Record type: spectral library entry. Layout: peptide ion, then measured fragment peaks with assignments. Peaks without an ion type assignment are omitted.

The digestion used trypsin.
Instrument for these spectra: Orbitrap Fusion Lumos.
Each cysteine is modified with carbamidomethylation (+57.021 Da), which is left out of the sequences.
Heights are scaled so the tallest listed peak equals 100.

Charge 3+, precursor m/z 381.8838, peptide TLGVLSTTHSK
[110.070,14] [H immonium]
[129.102,60] [y1-H2O]
[130.086,10] [y1-NH3]
[147.112,14] [y1]
[187.144,100] [a2]
[197.128,6] [b2-H2O]
[215.140,13] [b2]
[234.145,6] [y2]
[254.148,2] [b3-H2O]
[270.179,2] [LGV internal]
[326.145,2] [THS internal]
[340.161,2] [TTH internal]
[353.193,8] [y3-H2O]
[371.204,12] [y3]
[387.209,5] [y7++]
[427.193,5] [STTH internal]
[454.240,5] [y4-H2O]
[472.252,9] [y4]
[573.300,13] [y5]
[642.322,7] [y6-H2O]
[660.333,56] [y6]
[773.417,26] [y7]
Assignment confidence: 0.99

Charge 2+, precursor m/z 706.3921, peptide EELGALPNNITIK
[129.102,14] [y1-H2O]
[130.086,6] [y1-NH3]
[147.113,12] [y1]
[231.098,29] [a2]
[241.082,13] [b2-H2O]
[242.150,17] [LGA internal]
[259.093,25] [b2]
[260.197,4] [y2]
[326.148,15] [PNN internal]
[354.167,17] [b3-H2O]
[361.246,10] [y3]
[400.237,6] [y7++]
[411.187,26] [b4-H2O]
[439.231,22] [LPNN internal]
[472.242,4] [a5]
[482.226,8] [b5-H2O]
[500.235,6] [b5]
[540.278,11] [PNNIT internal]
[588.373,6] [y5]
[653.364,7] [PNNITI internal]
[782.436,5] [y7-NH3]
[799.468,100] [y7]
[912.552,25] [y8]
[983.583,4] [y9]
[1040.611,32] [y10]
[1153.697,6] [y11]
Assignment confidence: 0.99

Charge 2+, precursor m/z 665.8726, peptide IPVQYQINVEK
[129.102,14] [y1-H2O]
[130.086,9] [y1-NH3]
[136.076,7] [Y immonium]
[147.113,16] [y1]
[169.134,64] [PV-CO internal]
[183.149,21] [a2]
[186.124,12] [NV-CO internal]
[197.128,36] [PV internal]
[211.144,31] [b2]
[214.119,8] [NV internal]
[228.134,17] [VQ internal]
[242.150,5] [QI internal]
[258.145,22] [y2-H2O]
[276.156,20] [y2]
[292.130,17] [QY internal]
[310.213,6] [b3]
[325.187,46] [PVQ internal]
[327.203,4] [INV internal]
[356.194,6] [QIN internal]
[375.223,12] [y3]
[391.198,4] [VQY internal]
[405.213,6] [YQI internal]
[420.188,13] [QYQ internal]
[438.269,9] [b4]
[455.261,5] [QINV internal]
[488.250,15] [PVQY internal]
[489.265,45] [y4]
[519.257,9] [VQYQ internal]
[533.273,6] [QYQI internal]
[600.815,5] [y10-NH3++]
[602.350,35] [y5]
[616.310,22] [PVQYQ internal]
[713.383,14] [y6-NH3]
[730.403,33] [y6]
[842.475,13] [b7]
[893.472,90] [y7]
[956.520,12] [b8]
[1003.515,32] [y8-H2O]
[1004.505,55] [y8-NH3]
[1021.531,100] [y8]
[1055.579,4] [b9]
[1103.568,4] [y9-NH3]
[1120.600,71] [y9]
[1217.651,89] [y10]
Assignment confidence: 0.99

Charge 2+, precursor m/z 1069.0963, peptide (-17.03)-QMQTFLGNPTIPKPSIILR
[167.081,1] [PS-H2O internal]
[171.113,1] [LG internal]
[175.118,5] [y1]
[181.097,3] [PT-H2O internal]
[185.091,1] [PS internal]
[199.107,2] [PT internal]
[212.103,5] [NP internal]
[221.129,1] [TF-CO internal]
[226.155,5] [PK internal]
[230.113,1] [QT internal]
[233.166,1] [FL-CO internal]
[243.079,2] [b2]
[249.123,1] [TF internal]
[260.104,1] [MQ internal]
[261.159,1] [FL internal]
[280.165,1] [PSI-H2O internal]
[285.157,1] [LGN internal]
[288.203,2] [y2]
[298.177,1] [PSI internal]
[371.138,17] [b3]
[401.287,2] [y3]
[411.259,2] [PSII internal]
[444.193,3] [a4]
[454.175,58] [b4-H2O]
[472.187,30] [b4]
[514.369,1] [y4]
[524.344,2] [PSIIL internal]
[591.260,2] [a5]
[601.244,34] [b5-H2O]
[601.408,1] [y5]
[619.256,11] [b5]
[636.409,2] [PKPSII internal]
[681.428,2] [y6-NH3]
[698.457,22] [y6]
[703.434,1] [y13++]
[732.340,5] [b6]
[789.357,2] [b7]
[826.550,2] [y7]
[884.026,1] [y16++]
[906.579,7] [y8-NH3]
[923.604,100] [y8]
[1036.688,9] [y9]
[1137.730,7] [y10]
[1216.772,5] [y11-H2O]
[1234.789,87] [y11]
[1331.812,3] [y12-NH3]
[1348.830,11] [y12]
[1388.835,5] [y13-NH3]
[1405.854,53] [y13]
[1501.916,4] [y14-NH3]
[1518.937,20] [y14]
[1666.011,3] [y15]
Assignment confidence: 0.99

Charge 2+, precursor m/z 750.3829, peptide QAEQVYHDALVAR
[136.076,7] [Y immonium]
[158.092,4] [y1-NH3]
[172.108,7] [a2]
[175.119,19] [y1]
[182.091,7] [b2-H2O]
[183.076,7] [b2-NH3]
[187.070,4] [DA internal]
[200.103,6] [b2]
[228.134,4] [QV internal]
[240.098,9] [EQ-H2O internal]
[246.156,8] [y2]
[258.108,8] [EQ internal]
[311.136,3] [b3-H2O]
[312.118,10] [b3-NH3]
[329.146,18] [b3]
[345.225,6] [y3]
[391.218,9] [y7++]
[439.194,8] [b4-H2O]
[440.178,13] [b4-NH3]
[457.199,6] [b4]
[472.742,4] [y8++]
[512.722,6] [b9-H2O++]
[529.345,38] [y5]
[538.268,7] [b5-H2O]
[539.243,8] [b5-NH3]
[644.372,37] [y6]
[686.357,14] [y12++]
[741.867,11] [parent-NH3++]
[781.429,52] [y7]
[944.489,100] [y8]
[1025.432,7] [b9-NH3]
[1043.556,40] [y9]
[1154.594,7] [y10-NH3]
[1171.610,10] [y10]
[1300.659,16] [y11]
Assignment confidence: 0.99